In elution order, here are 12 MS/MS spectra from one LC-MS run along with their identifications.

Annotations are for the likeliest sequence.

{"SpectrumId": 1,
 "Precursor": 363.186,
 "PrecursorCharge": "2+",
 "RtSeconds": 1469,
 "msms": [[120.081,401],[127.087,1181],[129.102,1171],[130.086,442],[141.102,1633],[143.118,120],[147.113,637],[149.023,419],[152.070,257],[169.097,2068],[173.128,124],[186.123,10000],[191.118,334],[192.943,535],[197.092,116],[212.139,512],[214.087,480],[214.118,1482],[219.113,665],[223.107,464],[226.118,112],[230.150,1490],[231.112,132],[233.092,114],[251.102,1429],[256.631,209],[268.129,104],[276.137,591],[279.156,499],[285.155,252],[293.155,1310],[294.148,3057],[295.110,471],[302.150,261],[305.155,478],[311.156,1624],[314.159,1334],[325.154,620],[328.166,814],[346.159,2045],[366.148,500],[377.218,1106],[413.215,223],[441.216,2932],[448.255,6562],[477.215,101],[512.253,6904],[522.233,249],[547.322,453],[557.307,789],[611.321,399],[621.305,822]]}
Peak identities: a2 (186.12), y4 (512.25), y4-CH4SO (448.26), y2 (294.15), y3 (441.22), y2-CH4SO (230.15), b2 (214.12), y1-H2O (129.10), y3-CH4SO (377.22), internal-AF (219.11), y1 (147.11), y2-H2O (276.14), internal-AFM(+15.99) (366.15), internal-FM(+15.99) (295.11), y5-CH4SO (547.32), y1-NH3 (130.09), Imm-F (120.08), y5 (611.32), internal-AF-CO (191.12), b3 (285.16), y4 2+ (256.63), b2-NH3 (197.09), b3-NH3 (268.13)
Potential peptides:
1) NVAFM(+15.99)K	99%

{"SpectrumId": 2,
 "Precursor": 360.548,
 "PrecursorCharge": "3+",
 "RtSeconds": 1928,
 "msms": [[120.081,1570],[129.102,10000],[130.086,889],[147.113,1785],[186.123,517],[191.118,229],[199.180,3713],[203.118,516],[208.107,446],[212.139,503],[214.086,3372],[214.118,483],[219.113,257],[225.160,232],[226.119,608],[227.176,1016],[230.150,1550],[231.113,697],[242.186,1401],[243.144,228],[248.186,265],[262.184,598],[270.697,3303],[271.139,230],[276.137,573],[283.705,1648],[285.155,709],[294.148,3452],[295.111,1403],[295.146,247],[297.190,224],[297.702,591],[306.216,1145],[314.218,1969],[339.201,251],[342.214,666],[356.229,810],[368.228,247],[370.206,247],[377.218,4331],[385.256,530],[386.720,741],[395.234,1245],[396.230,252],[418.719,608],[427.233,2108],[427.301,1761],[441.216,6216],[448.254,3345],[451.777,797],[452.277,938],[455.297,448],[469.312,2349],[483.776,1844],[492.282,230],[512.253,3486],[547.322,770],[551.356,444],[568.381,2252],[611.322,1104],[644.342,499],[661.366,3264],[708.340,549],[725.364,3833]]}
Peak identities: y1-H2O (129.10), y3 (441.22), y3-CH4SO (377.22), y6 (725.36), a2 (199.18), y4 (512.25), y2 (294.15), y4-CH4SO (448.25), y6-CH4SO (661.37), b4 (469.31), b5 (568.38), y7 2+ (427.23), y8 2+ (483.78), y1 (147.11), Imm-F (120.08), y2-CH4SO (230.15), internal-FM(+15.99) (295.11), internal-LK (242.19), y7-CH4SO 2+ (395.23), y5 (611.32), b2 (227.18), y1-NH3 (130.09), internal-LKN (356.23), y8-CH4SO 2+ (451.78), y5-CH4SO (547.32), y7 3+ (285.16), internal-KNV (342.21), y7-NH3 2+ (418.72), y2-H2O (276.14), y6-NH3 (708.34), internal-NV-CO (186.12), internal-NV (214.12), internal-LKNV (455.30), b5-NH3 (551.36), internal-AF (219.11), internal-AF-CO (191.12), internal-KN (243.14)
Potential peptides:
1) LLKNVAFM(+15.99)K	99%

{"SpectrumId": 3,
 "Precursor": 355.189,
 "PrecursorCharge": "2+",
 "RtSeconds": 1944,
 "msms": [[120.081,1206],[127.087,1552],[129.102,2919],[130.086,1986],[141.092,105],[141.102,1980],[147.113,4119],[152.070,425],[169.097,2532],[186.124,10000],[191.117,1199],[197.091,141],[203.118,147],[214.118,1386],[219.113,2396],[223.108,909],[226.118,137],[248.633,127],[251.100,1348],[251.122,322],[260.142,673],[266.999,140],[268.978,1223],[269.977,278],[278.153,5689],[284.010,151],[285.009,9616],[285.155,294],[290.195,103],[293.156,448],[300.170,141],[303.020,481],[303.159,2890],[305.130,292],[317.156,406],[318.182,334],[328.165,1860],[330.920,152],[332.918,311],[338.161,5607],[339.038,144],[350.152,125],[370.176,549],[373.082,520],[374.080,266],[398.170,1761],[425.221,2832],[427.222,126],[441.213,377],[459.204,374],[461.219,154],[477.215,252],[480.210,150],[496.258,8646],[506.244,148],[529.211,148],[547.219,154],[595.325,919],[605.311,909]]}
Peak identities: a2 (186.12), y4 (496.26), y2 (278.15), y1 (147.11), y1-H2O (129.10), y3 (425.22), internal-AF (219.11), y1-NH3 (130.09), b2 (214.12), Imm-F (120.08), internal-AF-CO (191.12), y5 (595.33), y2-H2O (260.14), internal-VAF (318.18), b3 (285.16), b2-NH3 (197.09), y4 2+ (248.63), internal-AFM (350.15)
Potential peptides:
1) NVAFMK	98%

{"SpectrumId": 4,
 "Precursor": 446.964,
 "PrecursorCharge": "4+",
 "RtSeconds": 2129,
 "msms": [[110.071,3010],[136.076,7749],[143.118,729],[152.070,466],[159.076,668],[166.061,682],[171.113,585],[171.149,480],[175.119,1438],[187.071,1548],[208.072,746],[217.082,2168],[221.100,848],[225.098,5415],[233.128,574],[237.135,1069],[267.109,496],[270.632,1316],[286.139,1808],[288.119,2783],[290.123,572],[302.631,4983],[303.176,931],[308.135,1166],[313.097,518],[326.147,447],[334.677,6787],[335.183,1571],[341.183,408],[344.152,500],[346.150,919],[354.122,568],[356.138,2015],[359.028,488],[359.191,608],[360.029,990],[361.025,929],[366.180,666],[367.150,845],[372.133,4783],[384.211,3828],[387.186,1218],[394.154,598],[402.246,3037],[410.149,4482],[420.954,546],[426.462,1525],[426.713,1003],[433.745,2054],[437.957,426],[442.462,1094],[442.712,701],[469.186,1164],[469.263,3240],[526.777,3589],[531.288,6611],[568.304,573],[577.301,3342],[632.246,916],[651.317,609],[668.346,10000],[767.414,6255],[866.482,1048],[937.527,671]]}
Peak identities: y5 (668.35), Imm-Y (136.08), y5 2+ (334.68), y4 (531.29), y6 (767.41), b2 (225.10), b3 (372.13), y6 2+ (384.21), y9 2+ (526.78), y10 2+ (577.30), y8 2+ (469.26), y3 (402.25), Imm-H (110.07), internal-TDA (288.12), internal-TD (217.08), y7 2+ (433.75), internal-DAV (286.14), internal-DA (187.07), y1 (175.12), internal-TDAV (387.19), b3-CH4SO (308.14), b4 (469.19), precursor-H2O 4+ (442.46), internal-VH (237.14), y7 (866.48), y2 (303.18), b5 (632.25), b6 2+ (367.15), internal-AV-CO (143.12), precursor-NH3 4+ (442.71), y8 (937.53), internal-DA-CO (159.08), internal-VHE (366.18), y5-NH3 (651.32), internal-AV (171.11), b3-H2O (354.12), internal-HE (267.11)
Potential peptides:
1) SHM(+15.99)PYTDAVVHEVQR	99%

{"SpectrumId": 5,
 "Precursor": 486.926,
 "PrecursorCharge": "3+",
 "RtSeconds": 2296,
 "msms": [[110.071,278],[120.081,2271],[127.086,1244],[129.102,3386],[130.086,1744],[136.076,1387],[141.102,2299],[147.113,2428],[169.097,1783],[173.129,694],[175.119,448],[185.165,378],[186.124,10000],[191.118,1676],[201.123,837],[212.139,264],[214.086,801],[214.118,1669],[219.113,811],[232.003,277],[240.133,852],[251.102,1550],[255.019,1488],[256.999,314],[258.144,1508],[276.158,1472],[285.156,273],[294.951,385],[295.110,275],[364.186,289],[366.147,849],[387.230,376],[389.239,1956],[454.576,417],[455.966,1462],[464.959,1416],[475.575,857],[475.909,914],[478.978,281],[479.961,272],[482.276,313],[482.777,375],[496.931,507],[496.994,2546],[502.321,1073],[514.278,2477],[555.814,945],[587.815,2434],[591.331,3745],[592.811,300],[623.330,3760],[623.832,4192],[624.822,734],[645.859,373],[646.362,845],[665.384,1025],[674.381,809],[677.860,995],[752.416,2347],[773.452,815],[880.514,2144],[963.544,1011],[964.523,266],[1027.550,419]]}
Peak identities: a2 (186.12), y10 2+ M+1 (623.83), y10 2+ (623.33), y10-CH4SO 2+ (591.33), y1-H2O (129.10), y8 2+ (514.28), y9 2+ (587.82), y1 (147.11), y6 (752.42), Imm-F (120.08), y7 (880.51), y3 (389.24), y1-NH3 (130.09), internal-AF-CO (191.12), b2 (214.12), internal-SY (251.10), y2-H2O (258.14), y2 (276.16), Imm-Y (136.08), y4 (502.32), y5 (665.38), y8-CH4SO (963.54), y9-CH4SO 2+ (555.81), internal-AFM(+15.99) (366.15), internal-AF (219.11), y8 (1027.55), y8-CH4SO 2+ M+1 (482.78), y8-CH4SO 2+ (482.28), internal-SYI (364.19), internal-FM(+15.99) (295.11), b3 (285.16)
Potential peptides:
1) NVAFM(+15.99)KSYILEK	99%

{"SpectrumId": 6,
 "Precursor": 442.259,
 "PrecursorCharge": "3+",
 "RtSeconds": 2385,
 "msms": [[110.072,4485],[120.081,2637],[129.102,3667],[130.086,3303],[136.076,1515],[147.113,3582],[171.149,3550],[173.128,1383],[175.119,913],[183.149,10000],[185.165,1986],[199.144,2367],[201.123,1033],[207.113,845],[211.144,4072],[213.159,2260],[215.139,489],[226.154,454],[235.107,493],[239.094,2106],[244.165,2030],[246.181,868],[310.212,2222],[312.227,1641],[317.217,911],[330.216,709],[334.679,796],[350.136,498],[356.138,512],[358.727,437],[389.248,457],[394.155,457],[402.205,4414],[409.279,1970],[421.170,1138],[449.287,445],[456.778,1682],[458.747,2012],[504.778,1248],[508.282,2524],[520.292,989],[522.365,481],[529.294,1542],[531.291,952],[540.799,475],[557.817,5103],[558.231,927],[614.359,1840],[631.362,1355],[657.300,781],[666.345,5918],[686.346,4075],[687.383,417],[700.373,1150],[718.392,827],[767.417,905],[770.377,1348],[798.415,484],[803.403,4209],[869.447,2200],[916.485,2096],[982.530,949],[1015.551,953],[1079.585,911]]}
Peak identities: a2 (183.15), y6 (666.35), y10 2+ (557.82), Imm-H (110.07), y7 2+ (402.21), y7 (803.40), b2 (211.14), y1-H2O (129.10), y1 (147.11), internal-VV-CO (171.15), y1-NH3 (130.09), y9 2+ (508.28), internal-VV (199.14), internal-IV (213.16), b3 (310.21), y8 (916.49), y8 2+ (458.75), internal-IV-CO (185.17), b4 (409.28), y11 2+ (614.36), internal-IVV (312.23), Imm-Y (136.08), b9 2+ (504.78), internal-GYEA (421.17), y9 (1015.55), b10-H2O 2+ (531.29), y3 (317.22), b10 (1079.59), y2 (246.18), b6 2+ (330.22), internal-GYE (350.14), b5 (522.37), internal-VVLH (449.29), b7 2+ (358.73)
Potential peptides:
1) PIVVLHGYEAVK	99%

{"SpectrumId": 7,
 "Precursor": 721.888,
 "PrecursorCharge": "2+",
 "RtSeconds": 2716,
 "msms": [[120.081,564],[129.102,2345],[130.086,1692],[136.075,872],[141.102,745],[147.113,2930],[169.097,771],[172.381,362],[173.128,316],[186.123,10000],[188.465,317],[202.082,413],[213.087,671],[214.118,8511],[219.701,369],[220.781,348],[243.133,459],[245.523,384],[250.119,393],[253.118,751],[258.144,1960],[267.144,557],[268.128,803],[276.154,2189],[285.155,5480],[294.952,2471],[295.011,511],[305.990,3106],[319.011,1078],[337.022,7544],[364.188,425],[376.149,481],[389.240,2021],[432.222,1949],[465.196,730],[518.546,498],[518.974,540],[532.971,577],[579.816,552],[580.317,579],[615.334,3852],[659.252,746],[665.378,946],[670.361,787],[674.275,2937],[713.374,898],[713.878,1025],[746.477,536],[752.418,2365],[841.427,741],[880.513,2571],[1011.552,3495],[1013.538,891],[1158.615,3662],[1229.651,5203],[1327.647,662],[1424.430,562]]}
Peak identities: a2 (186.12), b2 (214.12), b3 (285.16), y10 (1229.65), y10 2+ (615.33), y9 (1158.62), y8 (1011.55), y1 (147.11), y7 (880.51), y6 (752.42), y1-H2O (129.10), y2 (276.15), y3 (389.24), y2-H2O (258.14), b4 (432.22), y1-NH3 (130.09), precursor-NH3 2+ M+1 (713.88), y5 (665.38), precursor-NH3 2+ (713.37), Imm-Y (136.08), b3-NH3 (268.13), y9 2+ M+1 (580.32), Imm-F (120.08), b3-H2O (267.14), y9 2+ (579.82), internal-LE (243.13), internal-SYI (364.19)
Potential peptides:
1) NVAFMKSYILEK	99%

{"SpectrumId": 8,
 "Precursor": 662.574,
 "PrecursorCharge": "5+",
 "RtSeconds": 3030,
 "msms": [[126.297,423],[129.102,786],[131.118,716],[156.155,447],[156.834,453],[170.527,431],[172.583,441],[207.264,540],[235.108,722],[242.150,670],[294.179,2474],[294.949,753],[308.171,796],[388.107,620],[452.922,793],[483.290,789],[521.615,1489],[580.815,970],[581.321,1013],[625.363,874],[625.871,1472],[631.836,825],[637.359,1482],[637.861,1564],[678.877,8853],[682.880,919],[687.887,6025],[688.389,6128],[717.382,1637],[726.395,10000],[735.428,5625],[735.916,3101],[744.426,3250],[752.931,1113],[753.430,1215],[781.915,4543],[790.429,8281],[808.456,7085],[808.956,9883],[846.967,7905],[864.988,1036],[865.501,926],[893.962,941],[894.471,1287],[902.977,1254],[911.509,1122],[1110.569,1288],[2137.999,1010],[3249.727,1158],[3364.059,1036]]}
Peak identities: y13 2+ (726.40), b14 2+ M+1 (808.96), b12-H2O 2+ (678.88), y14 2+ (790.43), y15 2+ (846.97), b14 2+ (808.46), b12 2+ M+1 (688.39), b12 2+ (687.89), b13-H2O 2+ (735.43), y14-NH3 2+ (781.92), b13 2+ (744.43), b13-NH3 2+ (735.92), y2 (294.18), y13-H2O 2+ (717.38), b11 2+ M+1 (637.86), b11 2+ (637.36), b15 2+ (864.99), b10 2+ M+1 (581.32), b10 2+ (580.82), y12 2+ (682.88), y11 2+ (625.36), b3 (308.17), internal-LQIQ (483.29), y1-H2O (129.10), internal-LQ (242.15)
Potential peptides:
1) VAHFIHRGIELTLQIQSDTGVRATLKEFK isolated at M+1	90%

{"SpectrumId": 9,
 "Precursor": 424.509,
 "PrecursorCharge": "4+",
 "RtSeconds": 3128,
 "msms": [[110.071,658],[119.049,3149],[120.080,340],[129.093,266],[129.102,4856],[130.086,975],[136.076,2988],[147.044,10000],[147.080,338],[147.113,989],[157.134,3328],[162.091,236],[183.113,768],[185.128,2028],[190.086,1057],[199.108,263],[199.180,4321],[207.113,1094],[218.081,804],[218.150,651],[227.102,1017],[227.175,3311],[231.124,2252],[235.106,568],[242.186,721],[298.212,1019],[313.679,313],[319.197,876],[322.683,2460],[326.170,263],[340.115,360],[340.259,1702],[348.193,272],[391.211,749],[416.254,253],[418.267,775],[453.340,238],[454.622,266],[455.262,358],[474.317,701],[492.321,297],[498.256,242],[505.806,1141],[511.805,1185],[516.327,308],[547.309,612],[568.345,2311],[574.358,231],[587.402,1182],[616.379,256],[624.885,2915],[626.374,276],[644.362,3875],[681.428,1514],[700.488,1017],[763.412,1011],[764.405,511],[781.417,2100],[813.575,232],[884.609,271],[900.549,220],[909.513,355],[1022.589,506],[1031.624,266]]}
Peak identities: y1-H2O (129.10), y6 (644.36), Imm-Y (136.08), y11 2+ (624.89), y6 2+ (322.68), y10 2+ (568.35), y7 (781.42), internal-LLL (340.26), y12 2+ (681.43), y9 2+ (511.81), y7-H2O (763.41), y1 (147.11), y1-NH3 (130.09), y3 (319.20), y4 (418.27), y7 2+ (391.21), Imm-H (110.07), y2 (218.15), y5 (547.31), y9 (1022.59), y8 2+ (455.26), y8 (909.51), y6-H2O 2+ (313.68), y13 3+ (492.32), y12 3+ (454.62), internal-PEV (326.17), y11-NH3 2+ (616.38), internal-PEVTA (498.26), internal-LLLL (453.34)
Potential peptides:
1) YGLLLLLKHPEVTAK	99%

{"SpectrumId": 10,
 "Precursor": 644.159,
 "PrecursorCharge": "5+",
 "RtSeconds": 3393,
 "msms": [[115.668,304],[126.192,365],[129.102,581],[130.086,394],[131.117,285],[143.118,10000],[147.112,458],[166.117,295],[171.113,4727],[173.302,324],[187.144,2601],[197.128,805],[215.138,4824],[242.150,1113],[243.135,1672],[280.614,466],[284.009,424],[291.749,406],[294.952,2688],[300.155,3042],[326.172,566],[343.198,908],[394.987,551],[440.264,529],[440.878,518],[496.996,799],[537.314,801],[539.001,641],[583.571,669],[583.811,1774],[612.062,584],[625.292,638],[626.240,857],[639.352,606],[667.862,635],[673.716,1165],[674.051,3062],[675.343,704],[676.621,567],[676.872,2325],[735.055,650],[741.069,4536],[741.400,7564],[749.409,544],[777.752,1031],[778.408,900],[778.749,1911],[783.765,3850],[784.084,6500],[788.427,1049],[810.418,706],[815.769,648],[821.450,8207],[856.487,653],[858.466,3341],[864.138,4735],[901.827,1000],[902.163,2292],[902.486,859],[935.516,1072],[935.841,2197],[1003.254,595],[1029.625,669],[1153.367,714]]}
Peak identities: a2 (143.12), y22 3+ (821.45), y20 3+ M+1 (741.40), y23 3+ (864.14), b2 (171.11), y20 3+ (741.07), b3 (300.16), y24 3+ M+1 (902.16), y18 3+ (673.72), internal-LAG (242.15), y25 3+ (935.52), y7 (788.43), y24 3+ (901.83), internal-TLQ (343.20), y1-H2O (129.10), y1 (147.11), y1-NH3 (130.09)
Potential peptides:
1) GIELTLQIQSDTGVRATLKEFKERLAGDK	90%

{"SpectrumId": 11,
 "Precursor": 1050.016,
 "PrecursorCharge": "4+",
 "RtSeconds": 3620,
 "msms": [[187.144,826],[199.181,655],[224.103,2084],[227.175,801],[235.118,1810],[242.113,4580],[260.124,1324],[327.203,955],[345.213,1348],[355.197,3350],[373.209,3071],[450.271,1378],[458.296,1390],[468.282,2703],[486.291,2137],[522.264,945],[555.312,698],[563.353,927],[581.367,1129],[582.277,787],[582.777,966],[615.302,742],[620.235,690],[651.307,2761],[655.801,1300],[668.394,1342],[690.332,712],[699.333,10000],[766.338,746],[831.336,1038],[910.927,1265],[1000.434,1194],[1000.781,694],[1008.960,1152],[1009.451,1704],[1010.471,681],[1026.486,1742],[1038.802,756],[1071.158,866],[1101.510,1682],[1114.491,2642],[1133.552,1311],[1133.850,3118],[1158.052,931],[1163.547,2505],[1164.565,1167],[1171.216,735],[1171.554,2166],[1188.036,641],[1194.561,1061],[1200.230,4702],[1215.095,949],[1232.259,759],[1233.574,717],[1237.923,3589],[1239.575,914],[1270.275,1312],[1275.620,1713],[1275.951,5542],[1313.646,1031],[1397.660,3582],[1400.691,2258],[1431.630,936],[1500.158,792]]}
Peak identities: y12 2+ (699.33), y33 3+ M+1 (1275.95), y31 3+ (1200.23), b3-H2O (242.11), y32 3+ (1237.92), y12 (1397.66), b4-H2O (355.20), b4 (373.21), y6 (651.31), b5-H2O (468.28), y19 2+ (1114.49), y10 (1163.55), b25 2+ (1400.69), y30 3+ M+1 (1171.55), b5 (486.29), internal-PH (235.12), y9 (1026.49), y33 3+ (1275.62), y9-NH3 (1009.45), a5 (458.30), a4 (345.21), b7-H2O (668.39), b3 (260.12), y17-NH3 2+ (1000.43), y17 2+ (1008.96), b6-H2O (581.37), y10 2+ M+1 (582.78), y5 (522.26), internal-IL (227.18), y10 2+ (582.28), y7 (766.34), y30 3+ (1171.22), y12-H2O 2+ (690.33), internal-PEMFD (620.24), internal-IL-CO (199.18), y20 2+ (1188.04)
Potential peptides:
1) GTTILISLTSVLHDNKEFPNPEMFDPHHFLDEGGNFK	90%

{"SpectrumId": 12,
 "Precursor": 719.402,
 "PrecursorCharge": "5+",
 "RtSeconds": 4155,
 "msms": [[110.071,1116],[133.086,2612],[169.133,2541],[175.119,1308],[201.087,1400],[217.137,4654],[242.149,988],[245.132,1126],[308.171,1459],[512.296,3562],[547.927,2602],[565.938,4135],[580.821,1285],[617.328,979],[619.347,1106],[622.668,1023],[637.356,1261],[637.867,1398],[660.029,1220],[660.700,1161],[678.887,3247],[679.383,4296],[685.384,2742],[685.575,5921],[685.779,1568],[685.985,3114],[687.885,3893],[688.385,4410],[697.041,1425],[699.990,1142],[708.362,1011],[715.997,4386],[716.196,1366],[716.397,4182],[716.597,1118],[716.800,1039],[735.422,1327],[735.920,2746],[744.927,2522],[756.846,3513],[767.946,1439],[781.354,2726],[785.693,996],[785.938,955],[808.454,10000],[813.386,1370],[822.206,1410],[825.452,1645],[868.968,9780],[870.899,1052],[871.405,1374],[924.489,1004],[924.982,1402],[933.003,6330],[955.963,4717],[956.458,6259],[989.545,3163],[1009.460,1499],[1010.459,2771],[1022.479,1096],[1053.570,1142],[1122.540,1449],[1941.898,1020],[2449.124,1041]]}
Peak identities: b14 2+ (808.45), y15 2+ (868.97), y16 2+ (933.00), b12 2+ M+1 (688.39), precursor-NH3 5+ (716.00), b12-H2O 2+ M+1 (679.38), precursor-NH3 5+ M+2 (716.40), b12 2+ (687.89), y13 3+ (512.30), b12-H2O 2+ (678.89), y17 2+ (989.55), b13-NH3 2+ (735.92), y29 5+ (685.38), y14 2+ (825.45), b3 (308.17), y13 2+ (767.95), y16-NH3 2+ M+1 (924.98), precursor-NH3 5+ M+1 (716.20), b13-H2O 2+ (735.42), y1 (175.12), b10 2+ (580.82), b11 2+ (637.36), y17 3+ (660.03), y18 2+ (1053.57), precursor-NH3 5+ M+3 (716.60), Imm-H (110.07), y5 (708.36), y16-NH3 2+ (924.49), internal-LQ (242.15)
Potential peptides:
1) VAHFIHRGIELTLQIQSDTGVRATLKEFKER	90%

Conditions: The sample analysed here came from Homo sapiens. The peptides result from digestion with trypsin. Fragmentation = HCD.